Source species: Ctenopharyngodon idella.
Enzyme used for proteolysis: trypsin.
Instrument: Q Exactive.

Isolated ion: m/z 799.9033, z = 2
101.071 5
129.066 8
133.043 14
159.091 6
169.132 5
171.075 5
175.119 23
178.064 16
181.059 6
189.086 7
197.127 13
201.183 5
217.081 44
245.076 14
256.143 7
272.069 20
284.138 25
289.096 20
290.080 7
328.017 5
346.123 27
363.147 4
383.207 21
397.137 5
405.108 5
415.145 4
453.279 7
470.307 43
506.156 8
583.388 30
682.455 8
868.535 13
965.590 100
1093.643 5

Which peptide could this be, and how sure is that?
TDEC(cam)QPWVLPVVR (99%)

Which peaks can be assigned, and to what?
{"immonium Q": 101.071, "immonium C(cam)": 133.043, "immonium W": 159.091, "int PV-CO": 169.132, "y1+": 175.119, "a2+": 189.086, "int PV": 197.127, "b2+": 217.081, "int DE": 245.076, "int PW-CO": 256.143, "int EC(cam)-H2O": 272.069, "int PW": 284.138, "int C(cam)Q": 289.096, "int EC(cam)": 290.080, "b3+": 346.123, "int PWV": 383.207, "int DEC(cam)": 405.108, "y4-NH3+": 453.279, "y4+": 470.307, "b4+": 506.156, "y5+": 583.388, "y6+": 682.455, "y7+": 868.535, "y8+": 965.590, "y9+": 1093.643}

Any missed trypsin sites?
Missed sites: 0.